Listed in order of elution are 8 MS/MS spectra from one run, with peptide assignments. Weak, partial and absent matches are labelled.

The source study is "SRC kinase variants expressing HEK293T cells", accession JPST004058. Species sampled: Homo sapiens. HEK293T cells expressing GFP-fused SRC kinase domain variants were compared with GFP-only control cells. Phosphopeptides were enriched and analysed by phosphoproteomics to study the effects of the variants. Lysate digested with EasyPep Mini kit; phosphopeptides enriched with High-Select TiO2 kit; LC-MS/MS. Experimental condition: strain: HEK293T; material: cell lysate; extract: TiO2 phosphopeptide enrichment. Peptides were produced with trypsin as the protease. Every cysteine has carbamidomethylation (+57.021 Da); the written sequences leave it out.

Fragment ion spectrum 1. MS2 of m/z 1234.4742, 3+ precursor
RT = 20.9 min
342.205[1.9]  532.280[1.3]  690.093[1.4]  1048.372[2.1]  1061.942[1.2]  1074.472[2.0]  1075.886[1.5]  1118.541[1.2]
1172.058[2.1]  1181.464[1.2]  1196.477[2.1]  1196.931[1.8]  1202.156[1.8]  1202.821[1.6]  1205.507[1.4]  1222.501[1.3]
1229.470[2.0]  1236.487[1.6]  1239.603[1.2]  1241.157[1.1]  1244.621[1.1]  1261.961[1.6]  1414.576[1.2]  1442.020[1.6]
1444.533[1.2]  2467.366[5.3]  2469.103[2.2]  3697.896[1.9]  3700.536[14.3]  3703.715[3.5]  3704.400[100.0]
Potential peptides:
- KEGGGDS(+79.97)SASS(+79.97)PTEEEQEQGEIGACSDEGTAQEGK [0.10]
- KEGGGDSSAS(+79.97)S(+79.97)PTEEEQEQGEIGACSDEGTAQEGK [0.10]
- KEGGGDSS(+79.97)ASS(+79.97)PTEEEQEQGEIGACSDEGTAQEGK [0.10]
- KEGGGDSSASS(+79.97)PT(+79.97)EEEQEQGEIGACSDEGTAQEGK [0.05]
The site of the modification is ambiguous.
Marked peaks (first sequence):
342.205[1.9](?)  532.280[1.3](y5)  690.093[1.4](?)  1048.372[2.1](?)  1061.942[1.2](y20++)  1074.472[2.0](?)  1075.886[1.5](b20++)  1118.541[1.2](?)
1172.058[2.1](?)  1181.464[1.2](y11)  1196.477[2.1](?)  1196.931[1.8](b22++)  1202.156[1.8](?)  1202.821[1.6](?)  1205.507[1.4](?)  1222.501[1.3](?)
1229.470[2.0](?)  1236.487[1.6](?)  1239.603[1.2](?)  1241.157[1.1](?)  1244.621[1.1](?)  1261.961[1.6](?)  1414.576[1.2](?)  1442.020[1.6](b27++)
1444.533[1.2](?)  2467.366[5.3](?)  2469.103[2.2](?)  3697.896[1.9](?)  3700.536[14.3](?)  3703.715[3.5](?)  3704.400[100.0](?)

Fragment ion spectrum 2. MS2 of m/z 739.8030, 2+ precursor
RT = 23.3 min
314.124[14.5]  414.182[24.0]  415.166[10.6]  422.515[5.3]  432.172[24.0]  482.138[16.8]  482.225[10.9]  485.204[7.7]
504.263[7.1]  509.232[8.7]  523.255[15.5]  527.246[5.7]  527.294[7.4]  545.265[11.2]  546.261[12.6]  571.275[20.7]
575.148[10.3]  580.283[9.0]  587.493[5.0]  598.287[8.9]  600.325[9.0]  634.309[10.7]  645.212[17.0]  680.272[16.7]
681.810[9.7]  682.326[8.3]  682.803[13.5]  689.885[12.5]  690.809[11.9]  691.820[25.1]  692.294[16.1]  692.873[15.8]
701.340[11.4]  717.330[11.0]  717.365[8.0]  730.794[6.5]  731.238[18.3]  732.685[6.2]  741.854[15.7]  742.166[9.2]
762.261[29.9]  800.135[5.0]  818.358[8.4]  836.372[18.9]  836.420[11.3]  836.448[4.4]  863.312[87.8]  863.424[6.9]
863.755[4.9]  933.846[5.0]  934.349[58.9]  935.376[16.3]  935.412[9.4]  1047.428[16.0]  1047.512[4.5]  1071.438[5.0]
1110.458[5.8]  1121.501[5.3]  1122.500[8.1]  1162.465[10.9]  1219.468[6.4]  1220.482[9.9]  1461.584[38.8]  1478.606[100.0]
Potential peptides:
- TGTGDIATCYS(+79.97)PR [0.85]
- TGTGDIATCY(+79.97)SPR [0.15]
The site of the modification is ambiguous.
Chemical formula: C57H92N17O25PS
Mass error: +0.4 ppm
Marked peaks (first sequence):
314.124[14.5](?)  414.182[24.0](?)  415.166[10.6](?)  422.515[5.3](?)  432.172[24.0](b5)  482.138[16.8](?)  482.225[10.9](?)  485.204[7.7](?)
504.263[7.1](y4-H3PO4)  509.232[8.7](?)  523.255[15.5](?)  527.246[5.7](b6-H2O)  527.294[7.4](?)  545.265[11.2](b6)  546.261[12.6](?)  571.275[20.7](?)
575.148[10.3](?)  580.283[9.0](?)  587.493[5.0](?)  598.287[8.9](b7-H2O)  600.325[9.0](?)  634.309[10.7](?)  645.212[17.0](?)  680.272[16.7](y12-H2O++)
681.810[9.7](?)  682.326[8.3](?)  682.803[13.5](?)  689.885[12.5](?)  690.809[11.9](parent-H3PO4++)  691.820[25.1](?)  692.294[16.1](?)  692.873[15.8](?)
701.340[11.4](?)  717.330[11.0](b8)  717.365[8.0](?)  730.794[6.5](parent-H2O++)  731.238[18.3](?)  732.685[6.2](?)  741.854[15.7](?)  742.166[9.2](?)
762.261[29.9](y5)  800.135[5.0](?)  818.358[8.4](?)  836.372[18.9](y7-H3PO4)  836.420[11.3](?)  836.448[4.4](?)  863.312[87.8](y6)  863.424[6.9](?)
863.755[4.9](?)  933.846[5.0](?)  934.349[58.9](y7)  935.376[16.3](?)  935.412[9.4](?)  1047.428[16.0](y8)  1047.512[4.5](?)  1071.438[5.0](?)
1110.458[5.8](?)  1121.501[5.3](y10-H3PO4)  1122.500[8.1](?)  1162.465[10.9](y9)  1219.468[6.4](y10)  1220.482[9.9](?)  1461.584[38.8](?)  1478.606[100.0](parent)

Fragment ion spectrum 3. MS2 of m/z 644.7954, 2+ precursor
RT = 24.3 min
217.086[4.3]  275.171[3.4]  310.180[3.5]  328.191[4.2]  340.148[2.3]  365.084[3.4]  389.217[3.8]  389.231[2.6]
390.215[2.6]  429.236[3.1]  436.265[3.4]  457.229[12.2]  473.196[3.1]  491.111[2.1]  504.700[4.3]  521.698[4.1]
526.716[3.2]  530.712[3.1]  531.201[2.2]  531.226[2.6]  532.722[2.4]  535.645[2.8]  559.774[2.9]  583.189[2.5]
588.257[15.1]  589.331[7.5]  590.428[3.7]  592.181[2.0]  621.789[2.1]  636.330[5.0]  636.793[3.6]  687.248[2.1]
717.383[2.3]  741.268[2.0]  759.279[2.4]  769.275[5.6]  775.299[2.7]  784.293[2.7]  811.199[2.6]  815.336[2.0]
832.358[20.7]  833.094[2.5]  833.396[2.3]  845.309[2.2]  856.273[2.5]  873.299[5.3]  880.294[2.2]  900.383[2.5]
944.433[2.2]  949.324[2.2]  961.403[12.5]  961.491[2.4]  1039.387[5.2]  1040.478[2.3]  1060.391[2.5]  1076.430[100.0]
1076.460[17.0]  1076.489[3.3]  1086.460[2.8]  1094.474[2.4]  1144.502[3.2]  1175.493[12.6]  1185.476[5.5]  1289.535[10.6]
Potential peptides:
- LVDEY(+79.97)SLNAGK [0.99]
Chemical formula: C53H86N13O22P
Mass error: +1.1 ppm
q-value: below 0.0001
Marked peaks:
217.086[4.3](?)  275.171[3.4](y3)  310.180[3.5](b3-H2O)  328.191[4.2](b3)  340.148[2.3](?)  365.084[3.4](?)  389.217[3.8](y4)  389.231[2.6](?)
390.215[2.6](?)  429.236[3.1](a4)  436.265[3.4](?)  457.229[12.2](b4)  473.196[3.1](?)  491.111[2.1](?)  504.700[4.3](?)  521.698[4.1](?)
526.716[3.2](?)  530.712[3.1](?)  531.201[2.2](?)  531.226[2.6](?)  532.722[2.4](?)  535.645[2.8](?)  559.774[2.9](?)  583.189[2.5](?)
588.257[15.1](y10++)  589.331[7.5](y6)  590.428[3.7](?)  592.181[2.0](?)  621.789[2.1](?)  636.330[5.0](?)  636.793[3.6](?)  687.248[2.1](?)
717.383[2.3](?)  741.268[2.0](?)  759.279[2.4](?)  769.275[5.6](b6-H2O)  775.299[2.7](?)  784.293[2.7](?)  811.199[2.6](?)  815.336[2.0](y7-NH3)
832.358[20.7](y7)  833.094[2.5](?)  833.396[2.3](?)  845.309[2.2](?)  856.273[2.5](?)  873.299[5.3](?)  880.294[2.2](?)  900.383[2.5](b7)
944.433[2.2](?)  949.324[2.2](?)  961.403[12.5](y8)  961.491[2.4](?)  1039.387[5.2](?)  1040.478[2.3](?)  1060.391[2.5](?)  1076.430[100.0](y9)
1076.460[17.0](?)  1076.489[3.3](?)  1086.460[2.8](?)  1094.474[2.4](?)  1144.502[3.2](?)  1175.493[12.6](y10)  1185.476[5.5](?)  1289.535[10.6](?)

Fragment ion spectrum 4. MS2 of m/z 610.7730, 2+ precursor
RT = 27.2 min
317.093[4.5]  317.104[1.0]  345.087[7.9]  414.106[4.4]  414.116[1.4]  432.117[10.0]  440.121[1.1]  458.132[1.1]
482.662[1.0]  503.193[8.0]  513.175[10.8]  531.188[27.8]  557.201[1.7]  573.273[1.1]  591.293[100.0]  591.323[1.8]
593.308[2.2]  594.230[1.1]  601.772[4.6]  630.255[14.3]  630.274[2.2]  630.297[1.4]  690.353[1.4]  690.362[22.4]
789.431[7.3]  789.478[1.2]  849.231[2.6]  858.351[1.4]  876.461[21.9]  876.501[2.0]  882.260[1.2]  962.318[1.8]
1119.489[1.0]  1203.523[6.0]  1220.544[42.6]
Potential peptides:
- TY(+79.97)SVVPMTSR [0.99]
Chemical formula: C49H82N13O19PS
Mass error: +0.5 ppm
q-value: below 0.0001
Marked peaks:
317.093[4.5](a2)  317.104[1.0](?)  345.087[7.9](b2)  414.106[4.4](b3-H2O)  414.116[1.4](?)  432.117[10.0](b3)  440.121[1.1](?)  458.132[1.1](?)
482.662[1.0](?)  503.193[8.0](a4)  513.175[10.8](b4-H2O)  531.188[27.8](b4)  557.201[1.7](?)  573.273[1.1](?)  591.293[100.0](y5)  591.323[1.8](?)
593.308[2.2](?)  594.230[1.1](?)  601.772[4.6](parent-H2O++)  630.255[14.3](b5)  630.274[2.2](?)  630.297[1.4](?)  690.353[1.4](?)  690.362[22.4](y6)
789.431[7.3](y7)  789.478[1.2](?)  849.231[2.6](?)  858.351[1.4](b7)  876.461[21.9](y8)  876.501[2.0](?)  882.260[1.2](?)  962.318[1.8](?)
1119.489[1.0](y9)  1203.523[6.0](?)  1220.544[42.6](parent)

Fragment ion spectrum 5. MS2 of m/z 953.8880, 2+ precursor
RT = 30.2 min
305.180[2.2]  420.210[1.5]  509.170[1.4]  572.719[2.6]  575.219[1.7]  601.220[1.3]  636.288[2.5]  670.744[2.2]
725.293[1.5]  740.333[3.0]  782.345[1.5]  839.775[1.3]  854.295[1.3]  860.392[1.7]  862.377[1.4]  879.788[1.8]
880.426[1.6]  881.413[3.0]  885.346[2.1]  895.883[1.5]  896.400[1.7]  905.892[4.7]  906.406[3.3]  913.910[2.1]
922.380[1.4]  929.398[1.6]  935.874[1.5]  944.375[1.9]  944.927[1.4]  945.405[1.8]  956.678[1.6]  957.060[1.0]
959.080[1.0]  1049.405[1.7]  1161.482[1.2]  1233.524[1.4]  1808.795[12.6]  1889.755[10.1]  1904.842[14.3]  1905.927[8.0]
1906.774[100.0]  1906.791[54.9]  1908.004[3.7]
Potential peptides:
- HCGYTQLS(+79.97)PFSEDSAK [0.75]
- HCGYT(+79.97)QLSPFSEDSAK [0.10]
The site of the modification is ambiguous.
Marked peaks (first sequence):
305.180[2.2](y3)  420.210[1.5](y4)  509.170[1.4](?)  572.719[2.6](?)  575.219[1.7](?)  601.220[1.3](b5-H2O)  636.288[2.5](y6)  670.744[2.2](?)
725.293[1.5](?)  740.333[3.0](?)  782.345[1.5](?)  839.775[1.3](?)  854.295[1.3](?)  860.392[1.7](?)  862.377[1.4](y8-H2O)  879.788[1.8](?)
880.426[1.6](?)  881.413[3.0](?)  885.346[2.1](y15++)  895.883[1.5](?)  896.400[1.7](?)  905.892[4.7](?)  906.406[3.3](?)  913.910[2.1](?)
922.380[1.4](?)  929.398[1.6](b8-H3PO4)  935.874[1.5](?)  944.375[1.9](?)  944.927[1.4](?)  945.405[1.8](?)  956.678[1.6](?)  957.060[1.0](?)
959.080[1.0](?)  1049.405[1.7](?)  1161.482[1.2](?)  1233.524[1.4](?)  1808.795[12.6](?)  1889.755[10.1](?)  1904.842[14.3](?)  1905.927[8.0](?)
1906.774[100.0](parent)  1906.791[54.9](?)  1908.004[3.7](?)

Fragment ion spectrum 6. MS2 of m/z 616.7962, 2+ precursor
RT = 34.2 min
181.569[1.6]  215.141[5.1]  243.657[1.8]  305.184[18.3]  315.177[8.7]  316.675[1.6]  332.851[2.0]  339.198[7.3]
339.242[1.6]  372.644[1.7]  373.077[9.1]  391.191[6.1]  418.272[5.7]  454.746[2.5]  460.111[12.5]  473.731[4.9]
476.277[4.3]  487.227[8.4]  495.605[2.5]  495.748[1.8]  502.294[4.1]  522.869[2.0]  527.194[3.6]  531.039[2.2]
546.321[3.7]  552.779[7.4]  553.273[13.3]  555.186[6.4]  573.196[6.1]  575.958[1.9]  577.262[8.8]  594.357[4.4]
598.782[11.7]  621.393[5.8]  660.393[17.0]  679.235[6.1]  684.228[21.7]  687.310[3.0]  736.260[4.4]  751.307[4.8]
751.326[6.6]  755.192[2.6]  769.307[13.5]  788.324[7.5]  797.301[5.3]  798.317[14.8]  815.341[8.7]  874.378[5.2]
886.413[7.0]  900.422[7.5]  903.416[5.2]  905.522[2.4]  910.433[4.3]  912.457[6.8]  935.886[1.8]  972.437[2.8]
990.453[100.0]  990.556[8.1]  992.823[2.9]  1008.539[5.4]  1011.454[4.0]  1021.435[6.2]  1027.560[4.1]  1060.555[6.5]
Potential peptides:
- EISY(+79.97)ELITGK [0.99]
Chemical formula: C52H86N11O21P
Mass error: +3.3 ppm
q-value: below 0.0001
Marked peaks:
181.569[1.6](?)  215.141[5.1](a2)  243.657[1.8](?)  305.184[18.3](y3)  315.177[8.7](?)  316.675[1.6](?)  332.851[2.0](?)  339.198[7.3](?)
339.242[1.6](?)  372.644[1.7](?)  373.077[9.1](internal Y(+79.97)E)  391.191[6.1](?)  418.272[5.7](y4)  454.746[2.5](?)  460.111[12.5](internal SY(+79.97)E)  473.731[4.9](?)
476.277[4.3](?)  487.227[8.4](y8-NH3++)  495.605[2.5](?)  495.748[1.8](?)  502.294[4.1](?)  522.869[2.0](?)  527.194[3.6](?)  531.039[2.2](?)
546.321[3.7](?)  552.779[7.4](?)  553.273[13.3](?)  555.186[6.4](b4-H2O)  573.196[6.1](b4)  575.958[1.9](?)  577.262[8.8](?)  594.357[4.4](?)
598.782[11.7](?)  621.393[5.8](?)  660.393[17.0](y6)  679.235[6.1](?)  684.228[21.7](b5-H2O)  687.310[3.0](?)  736.260[4.4](?)  751.307[4.8](?)
751.326[6.6](?)  755.192[2.6](?)  769.307[13.5](?)  788.324[7.5](?)  797.301[5.3](b6-H2O)  798.317[14.8](?)  815.341[8.7](?)  874.378[5.2](?)
886.413[7.0](y7-NH3)  900.422[7.5](?)  903.416[5.2](y7)  905.522[2.4](?)  910.433[4.3](?)  912.457[6.8](?)  935.886[1.8](?)  972.437[2.8](y8-H2O)
990.453[100.0](y8)  990.556[8.1](?)  992.823[2.9](?)  1008.539[5.4](?)  1011.454[4.0](b8-H2O)  1021.435[6.2](?)  1027.560[4.1](?)  1060.555[6.5](?)

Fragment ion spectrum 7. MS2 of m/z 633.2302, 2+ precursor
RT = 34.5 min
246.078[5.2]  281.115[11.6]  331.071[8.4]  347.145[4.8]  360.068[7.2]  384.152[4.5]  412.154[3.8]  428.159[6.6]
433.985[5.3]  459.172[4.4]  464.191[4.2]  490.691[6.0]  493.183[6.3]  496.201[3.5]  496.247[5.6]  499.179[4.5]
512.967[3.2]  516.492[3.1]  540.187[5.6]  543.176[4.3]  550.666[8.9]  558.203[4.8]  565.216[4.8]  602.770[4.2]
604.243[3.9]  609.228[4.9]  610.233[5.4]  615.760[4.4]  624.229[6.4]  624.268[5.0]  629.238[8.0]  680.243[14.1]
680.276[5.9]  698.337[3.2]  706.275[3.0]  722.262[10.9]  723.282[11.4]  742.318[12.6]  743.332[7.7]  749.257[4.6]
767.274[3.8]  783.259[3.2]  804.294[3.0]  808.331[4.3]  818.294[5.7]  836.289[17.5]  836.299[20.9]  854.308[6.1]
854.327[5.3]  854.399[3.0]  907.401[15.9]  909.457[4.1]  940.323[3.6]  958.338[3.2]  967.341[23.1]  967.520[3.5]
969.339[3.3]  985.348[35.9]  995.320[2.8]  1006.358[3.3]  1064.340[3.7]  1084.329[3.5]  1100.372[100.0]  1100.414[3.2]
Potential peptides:
- DY(+79.97)LAHSSMDF [0.99]
Chemical formula: C52H73N12O21PS
Mass error: -1.0 ppm
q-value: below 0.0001
Marked peaks:
246.078[5.2](?)  281.115[11.6](y2)  331.071[8.4](a2)  347.145[4.8](?)  360.068[7.2](?)  384.152[4.5](?)  412.154[3.8](y3)  428.159[6.6](internal Y(+79.97)LA)
433.985[5.3](?)  459.172[4.4](?)  464.191[4.2](?)  490.691[6.0](?)  493.183[6.3](b8++)  496.201[3.5](?)  496.247[5.6](?)  499.179[4.5](y4)
512.967[3.2](?)  516.492[3.1](?)  540.187[5.6](?)  543.176[4.3](b4)  550.666[8.9](?)  558.203[4.8](?)  565.216[4.8](internal Y(+79.97)LAH)  602.770[4.2](?)
604.243[3.9](?)  609.228[4.9](?)  610.233[5.4](?)  615.760[4.4](?)  624.229[6.4](parent-H2O++)  624.268[5.0](?)  629.238[8.0](?)  680.243[14.1](b5)
680.276[5.9](?)  698.337[3.2](?)  706.275[3.0](?)  722.262[10.9](?)  723.282[11.4](y6)  742.318[12.6](?)  743.332[7.7](?)  749.257[4.6](b6-H2O)
767.274[3.8](b6)  783.259[3.2](?)  804.294[3.0](?)  808.331[4.3](?)  818.294[5.7](?)  836.289[17.5](?)  836.299[20.9](b7-H2O)  854.308[6.1](b7)
854.327[5.3](?)  854.399[3.0](?)  907.401[15.9](y8)  909.457[4.1](?)  940.323[3.6](?)  958.338[3.2](?)  967.341[23.1](b8-H2O)  967.520[3.5](?)
969.339[3.3](?)  985.348[35.9](b8)  995.320[2.8](?)  1006.358[3.3](?)  1064.340[3.7](?)  1084.329[3.5](?)  1100.372[100.0](b9)  1100.414[3.2](?)

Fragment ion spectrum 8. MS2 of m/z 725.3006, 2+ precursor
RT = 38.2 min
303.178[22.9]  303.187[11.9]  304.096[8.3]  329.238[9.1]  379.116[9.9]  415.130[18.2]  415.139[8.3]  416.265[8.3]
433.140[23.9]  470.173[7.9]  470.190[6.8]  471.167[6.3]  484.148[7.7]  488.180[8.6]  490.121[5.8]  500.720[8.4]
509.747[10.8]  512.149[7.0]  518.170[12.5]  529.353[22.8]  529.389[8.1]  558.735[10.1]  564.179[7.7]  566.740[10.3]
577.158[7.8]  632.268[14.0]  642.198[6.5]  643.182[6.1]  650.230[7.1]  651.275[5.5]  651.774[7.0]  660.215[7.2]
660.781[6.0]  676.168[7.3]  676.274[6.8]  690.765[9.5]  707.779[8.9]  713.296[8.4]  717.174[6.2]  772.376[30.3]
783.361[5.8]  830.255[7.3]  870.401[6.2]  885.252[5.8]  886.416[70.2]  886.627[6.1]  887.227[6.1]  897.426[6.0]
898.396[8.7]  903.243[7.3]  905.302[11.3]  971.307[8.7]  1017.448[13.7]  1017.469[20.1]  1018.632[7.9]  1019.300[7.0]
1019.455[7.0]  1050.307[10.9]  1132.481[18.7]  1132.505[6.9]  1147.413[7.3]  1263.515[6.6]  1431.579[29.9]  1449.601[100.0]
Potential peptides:
- EGMDMNY(+79.97)IIQR [0.99]
Chemical formula: C57H93N16O22PS2
Mass error: +2.6 ppm
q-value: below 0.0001
Marked peaks:
303.178[22.9](y2)  303.187[11.9](?)  304.096[8.3](internal GMD)  329.238[9.1](?)  379.116[9.9](?)  415.130[18.2](b4-H2O)  415.139[8.3](?)  416.265[8.3](y3)
433.140[23.9](b4)  470.173[7.9](?)  470.190[6.8](?)  471.167[6.3](internal NY(+79.97)I)  484.148[7.7](?)  488.180[8.6](?)  490.121[5.8](?)  500.720[8.4](y7-NH3++)
509.747[10.8](?)  512.149[7.0](?)  518.170[12.5](?)  529.353[22.8](y4)  529.389[8.1](?)  558.735[10.1](?)  564.179[7.7](b5)  566.740[10.3](y8++)
577.158[7.8](?)  632.268[14.0](y9++)  642.198[6.5](?)  643.182[6.1](?)  650.230[7.1](?)  651.275[5.5](?)  651.774[7.0](y10-H2O++)  660.215[7.2](b6-H2O)
660.781[6.0](y10++)  676.168[7.3](?)  676.274[6.8](?)  690.765[9.5](?)  707.779[8.9](?)  713.296[8.4](?)  717.174[6.2](?)  772.376[30.3](y5)
783.361[5.8](?)  830.255[7.3](?)  870.401[6.2](?)  885.252[5.8](?)  886.416[70.2](y6)  886.627[6.1](?)  887.227[6.1](?)  897.426[6.0](?)
898.396[8.7](?)  903.243[7.3](b7-H2O)  905.302[11.3](?)  971.307[8.7](?)  1017.448[13.7](?)  1017.469[20.1](y7)  1018.632[7.9](?)  1019.300[7.0](?)
1019.455[7.0](?)  1050.307[10.9](?)  1132.481[18.7](y8)  1132.505[6.9](?)  1147.413[7.3](b9)  1263.515[6.6](y9)  1431.579[29.9](?)  1449.601[100.0](?)